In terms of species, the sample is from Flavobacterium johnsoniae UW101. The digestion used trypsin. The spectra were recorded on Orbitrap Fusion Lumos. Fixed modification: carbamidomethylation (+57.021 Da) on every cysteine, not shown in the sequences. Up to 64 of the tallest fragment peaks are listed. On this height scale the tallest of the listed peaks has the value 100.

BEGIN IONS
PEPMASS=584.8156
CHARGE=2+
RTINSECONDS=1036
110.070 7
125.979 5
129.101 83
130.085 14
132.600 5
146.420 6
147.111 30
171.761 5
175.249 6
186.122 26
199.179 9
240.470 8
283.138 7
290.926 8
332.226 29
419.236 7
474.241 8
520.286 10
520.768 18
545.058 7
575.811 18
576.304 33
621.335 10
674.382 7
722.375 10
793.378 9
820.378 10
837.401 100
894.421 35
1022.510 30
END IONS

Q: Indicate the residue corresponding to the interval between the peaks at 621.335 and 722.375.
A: The observed gap, 101.040, agrees with the residue mass of threonine (T), 101.048.

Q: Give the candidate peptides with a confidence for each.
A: RYVTTTDGKK
Confidence: 99%

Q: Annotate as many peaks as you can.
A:
* 129.101 = y1-H2O
* 130.085 = y1-NH3
* 147.111 = y1
* 186.122 = internal-GK
* 332.226 = y3
* 419.236 = b3
* 520.286 = b4
* 575.811 = parent-H2O++
* 576.304 = parent-NH3++
* 621.335 = b5
* 722.375 = b6
* 820.378 = b7-NH3
* 837.401 = b7
* 894.421 = b8
* 1022.510 = b9